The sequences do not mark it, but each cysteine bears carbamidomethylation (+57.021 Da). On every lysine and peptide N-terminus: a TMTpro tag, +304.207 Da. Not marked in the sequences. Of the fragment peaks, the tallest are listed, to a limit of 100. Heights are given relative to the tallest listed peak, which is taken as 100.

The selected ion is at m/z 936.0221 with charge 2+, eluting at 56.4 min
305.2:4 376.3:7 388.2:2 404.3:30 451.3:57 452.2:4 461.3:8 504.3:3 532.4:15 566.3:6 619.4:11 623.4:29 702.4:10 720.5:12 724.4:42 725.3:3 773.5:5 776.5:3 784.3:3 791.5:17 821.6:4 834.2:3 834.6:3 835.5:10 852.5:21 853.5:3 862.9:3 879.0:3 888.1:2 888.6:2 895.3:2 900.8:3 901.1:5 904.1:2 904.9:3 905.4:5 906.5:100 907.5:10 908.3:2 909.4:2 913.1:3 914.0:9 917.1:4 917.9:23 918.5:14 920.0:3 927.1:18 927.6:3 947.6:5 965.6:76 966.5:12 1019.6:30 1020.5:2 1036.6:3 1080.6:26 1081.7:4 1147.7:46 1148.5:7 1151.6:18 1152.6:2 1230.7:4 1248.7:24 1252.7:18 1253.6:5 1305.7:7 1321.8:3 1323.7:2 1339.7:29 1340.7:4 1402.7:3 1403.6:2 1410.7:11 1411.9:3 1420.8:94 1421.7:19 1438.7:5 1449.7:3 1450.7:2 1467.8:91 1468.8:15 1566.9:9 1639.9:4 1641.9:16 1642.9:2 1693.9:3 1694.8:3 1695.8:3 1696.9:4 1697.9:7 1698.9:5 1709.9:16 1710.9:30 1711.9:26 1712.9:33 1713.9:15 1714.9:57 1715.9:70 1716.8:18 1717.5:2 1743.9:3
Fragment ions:
376.3,a1
404.3,b1
451.3,y1
452.2,y1 isotope
461.3,b2
504.3,a3
532.4,b3
566.3,y2
619.4,b4
623.4,y3
702.4,b5-H2O
720.5,b5
724.4,y4
725.3,y4 isotope
773.5,b6-H2O
791.5,b6
835.5,y5-NH3
852.5,y5
853.5,y5 isotope
888.6,b7-H2O
906.5,b7
907.5,b7 isotope
927.1,prec-H2O++
947.6,y6-H2O
965.6,y6
966.5,y6 isotope
1019.6,b8
1020.5,b8 isotope
1080.6,y7
1081.7,y7 isotope
1147.7,b9
1148.5,b9 isotope
1151.6,y8
1152.6,y8 isotope
1230.7,b10-H2O
1248.7,b10
1252.7,y9
1253.6,y9 isotope
1305.7,b11
1321.8,y10-H2O
1339.7,y10
1340.7,y10 isotope
1402.7,b12-H2O
1403.6,b12-H2O isotope
1410.7,y11
1411.9,y11 isotope
1420.8,b12
1421.7,b12 isotope
1449.7,y12-H2O
1467.8,y12
1468.8,y12 isotope
Peptide: VGASTADLQTGDK [99%]
Modifications: only the fixed ones; Formula: C67[13C]14H137N17[15N]4O28; Calculated mass: 1870.0293 Da; Matched intensity: 69%; Bonds covered: 12 of 12; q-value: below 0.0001; Protein: D-alanyl-D-alanine carboxypeptidase (KY5_7512, A0A291QL29); Position in protein: 163-175; Residues whose order the peaks leave open: none

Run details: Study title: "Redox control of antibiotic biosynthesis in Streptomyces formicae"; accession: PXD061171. The sample analysed here came from Streptomyces formicae. The sample: material: whole-cell biomass; medium: SFM agar; time: 5 days growth. The sample was digested using trypsin. The peptide ions were fragmented by CID; the mass spectrometer was Orbitrap Eclipse. Fragment tolerance: 0.5 m/z.